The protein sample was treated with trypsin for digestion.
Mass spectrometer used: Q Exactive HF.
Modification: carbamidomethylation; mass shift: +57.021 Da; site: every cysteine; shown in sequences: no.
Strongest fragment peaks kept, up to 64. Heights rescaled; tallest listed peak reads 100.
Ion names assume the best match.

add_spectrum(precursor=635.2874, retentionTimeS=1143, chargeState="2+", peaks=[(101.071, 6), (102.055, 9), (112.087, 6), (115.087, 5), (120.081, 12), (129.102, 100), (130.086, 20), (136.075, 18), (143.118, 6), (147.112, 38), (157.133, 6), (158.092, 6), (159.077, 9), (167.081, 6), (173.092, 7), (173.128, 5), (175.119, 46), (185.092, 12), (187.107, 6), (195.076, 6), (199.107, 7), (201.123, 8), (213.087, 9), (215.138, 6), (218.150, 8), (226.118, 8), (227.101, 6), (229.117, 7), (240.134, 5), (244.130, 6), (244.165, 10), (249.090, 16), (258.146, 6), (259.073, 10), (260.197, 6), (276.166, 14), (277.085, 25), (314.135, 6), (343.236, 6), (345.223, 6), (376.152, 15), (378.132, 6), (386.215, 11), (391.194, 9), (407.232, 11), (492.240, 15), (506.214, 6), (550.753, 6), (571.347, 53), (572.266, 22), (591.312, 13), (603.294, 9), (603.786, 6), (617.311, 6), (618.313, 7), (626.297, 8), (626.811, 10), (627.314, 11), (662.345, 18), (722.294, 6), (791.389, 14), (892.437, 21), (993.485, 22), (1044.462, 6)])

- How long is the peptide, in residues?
  Its length is 11 residues.

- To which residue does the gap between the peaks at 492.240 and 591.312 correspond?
  The distance between the peaks is 99.072, which fits the residue mass of valine (V), 99.068.

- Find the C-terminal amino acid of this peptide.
  Residue: arginine (R).

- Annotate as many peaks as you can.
  102.055 → imm(E)
112.087 → imm(R-17)
158.092 → y1-17
175.119 → y1
213.087 → b2-64
240.134 → AVS-18 internal
249.090 → a2
258.146 → AVS internal
259.073 → b2-18
276.166 → y2
277.085 → b2
314.135 → b3-64
378.132 → b3
492.240 → y4
591.312 → y5
662.345 → y6
791.389 → y7
892.437 → y8
993.485 → y9

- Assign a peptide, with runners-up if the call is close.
  M(+15.99)ETTEAVSETR - 99%

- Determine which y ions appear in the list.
  y1, y2, y4, y5, y6, y7, y8 and y9.

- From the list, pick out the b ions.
  b2 and b3.

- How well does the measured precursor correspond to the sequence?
  Expected m/z 635.2850; deviation +3.8 ppm.